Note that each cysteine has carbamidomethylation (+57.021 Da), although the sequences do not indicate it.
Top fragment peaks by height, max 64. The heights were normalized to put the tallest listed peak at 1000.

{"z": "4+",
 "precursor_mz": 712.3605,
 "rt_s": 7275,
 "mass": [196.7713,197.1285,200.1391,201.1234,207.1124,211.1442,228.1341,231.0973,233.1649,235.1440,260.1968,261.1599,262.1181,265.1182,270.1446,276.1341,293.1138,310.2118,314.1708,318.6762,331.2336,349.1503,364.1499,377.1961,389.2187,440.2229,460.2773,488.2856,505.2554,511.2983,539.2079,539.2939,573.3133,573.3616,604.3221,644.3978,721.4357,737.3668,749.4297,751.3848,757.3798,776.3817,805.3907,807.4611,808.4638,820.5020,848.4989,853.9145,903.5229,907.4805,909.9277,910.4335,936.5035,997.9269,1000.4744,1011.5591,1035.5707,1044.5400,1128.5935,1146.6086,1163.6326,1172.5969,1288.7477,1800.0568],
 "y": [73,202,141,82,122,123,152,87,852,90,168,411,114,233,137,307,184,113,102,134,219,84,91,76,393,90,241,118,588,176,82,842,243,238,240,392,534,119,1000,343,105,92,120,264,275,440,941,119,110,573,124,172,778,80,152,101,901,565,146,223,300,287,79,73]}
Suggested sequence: RPEGVPLVYESFNWQHGVFVGAAMR, near certain, 99%
Formula: C131H192N36O34S; Calculated monoisotopic mass: 2845.4122 Da; Precursor error: +0.2 ppm; Intensity explained: 46%; Taxon: Dicentrarchus labrax; Measured neutral mass: 2845.413 Da; Stretches of unproven order: R1-G4, S11-W14, G17-V18, G21-A22, A23-R25
Peak annotations:
  377.1961 y3
  505.2554 y5
  604.3221 y6
  751.3848 y7
  907.4805 y9
  1044.5400 y10
  1172.5969 y11
  853.9145 y15^2
  440.2229 b4
  539.2939 b5
  318.6762 b6^2
  749.4297 b7
  848.4989 b8
  1011.5591 b9
  909.9277 y16-NH3^2
  511.2983 a5
  721.4357 a7
  820.5020 a8
  228.1341 internal-VGA
  310.2118 internal-VPL
  349.1503 internal-SFN
  364.1499 internal-ESF
  910.4335 y16-NH3^2 M+1

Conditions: Origin (species): Dicentrarchus labrax. Sample conditions: material: liver; time: 85 days of feeding. Peptides were generated by digestion with trypsin. The measurements were made on Q Exactive.